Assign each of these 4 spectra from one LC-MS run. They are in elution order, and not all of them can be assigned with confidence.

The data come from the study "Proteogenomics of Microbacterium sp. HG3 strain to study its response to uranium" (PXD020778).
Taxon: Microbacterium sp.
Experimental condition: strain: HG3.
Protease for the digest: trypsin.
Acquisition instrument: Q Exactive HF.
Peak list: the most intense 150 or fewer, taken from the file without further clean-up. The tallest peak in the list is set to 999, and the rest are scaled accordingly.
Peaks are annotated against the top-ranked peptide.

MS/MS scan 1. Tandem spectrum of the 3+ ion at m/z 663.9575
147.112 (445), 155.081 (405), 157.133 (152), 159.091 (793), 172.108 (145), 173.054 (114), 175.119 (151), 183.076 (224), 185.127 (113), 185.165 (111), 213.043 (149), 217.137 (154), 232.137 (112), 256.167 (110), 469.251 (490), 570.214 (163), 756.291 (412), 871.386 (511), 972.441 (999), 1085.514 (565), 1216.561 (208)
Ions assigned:
y1 +K: 147.112
y4 +HGQ: 469.251
y8: 871.386
y9 +T: 972.441
y10 +L: 1085.514
y11 +M: 1216.561
b2-NH3: 183.076
b6-H2O: 570.214
b7-H2O: 756.291
a2: 172.108
internal GD: 173.054
imm(W): 159.091
Candidate peptides: {"QAGDDTWMLTGTDEHGQK": "90%"}

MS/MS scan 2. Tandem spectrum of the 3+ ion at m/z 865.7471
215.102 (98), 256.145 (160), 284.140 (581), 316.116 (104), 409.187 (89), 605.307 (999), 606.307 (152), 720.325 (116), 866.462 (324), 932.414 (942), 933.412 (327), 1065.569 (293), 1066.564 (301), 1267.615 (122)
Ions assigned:
y5: 605.307
y6 +D: 720.325
y8 +PD: 932.414
b4: 409.187
b13: 1267.615
internal PW-CO: 256.145
internal PW: 284.140
y5 isotope: 606.307
y8 isotope: 933.412
Candidate peptides: {"AAEHPIVGNGFSSPWIPDDPAFDR": "60%"}

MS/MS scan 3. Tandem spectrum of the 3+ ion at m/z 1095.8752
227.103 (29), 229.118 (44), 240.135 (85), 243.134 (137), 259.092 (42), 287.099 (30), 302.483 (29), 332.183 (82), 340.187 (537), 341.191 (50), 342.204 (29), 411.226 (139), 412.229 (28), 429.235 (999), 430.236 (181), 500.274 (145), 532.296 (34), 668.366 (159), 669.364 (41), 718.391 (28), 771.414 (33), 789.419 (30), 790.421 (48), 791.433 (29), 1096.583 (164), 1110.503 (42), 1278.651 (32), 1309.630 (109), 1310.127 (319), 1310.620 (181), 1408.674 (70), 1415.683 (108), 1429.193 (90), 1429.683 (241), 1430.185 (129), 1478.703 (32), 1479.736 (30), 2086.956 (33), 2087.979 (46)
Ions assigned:
y3 +IEA: 332.183
y4 +P: 429.235
y5 +A: 500.274
y7 +PA: 668.366
b3 +IVE: 342.204
b19: 2086.956
b23 2+: 1309.630
b26 2+ +PAA: 1429.193
y4-H2O: 411.226
internal PE: 227.103
internal VE: 229.118
internal PAA: 240.135
internal EL: 243.134
internal EE: 259.092
internal PEL: 340.187
internal PEL isotope: 341.191
y4-H2O isotope: 412.229
y4 isotope: 430.236
y7 isotope: 669.364
b23 2+ isotope: 1310.127
b23 2+ 2nd isotope: 1310.620
b26 2+ isotope: 1429.683
b26 2+ 2nd isotope: 1430.185
Candidate peptides: {"IVEEGGPELADRLENEGYDRFLDPAAPIEA": "60%"}

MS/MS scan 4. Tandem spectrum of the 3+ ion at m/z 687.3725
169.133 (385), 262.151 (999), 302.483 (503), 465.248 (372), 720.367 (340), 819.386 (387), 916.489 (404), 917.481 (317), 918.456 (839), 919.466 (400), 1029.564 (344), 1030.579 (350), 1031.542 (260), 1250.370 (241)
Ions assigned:
y2 +SR: 262.151
y7: 819.386
y8 +V: 918.456
y9 +L: 1031.542
b4: 465.248
b7 +PTG: 720.367
b9 +PV: 916.489
b10 +L: 1029.564
y8 isotope: 919.466
Candidate peptides: {"HLDVPTGPVLLVDDLVDSR": "90%"}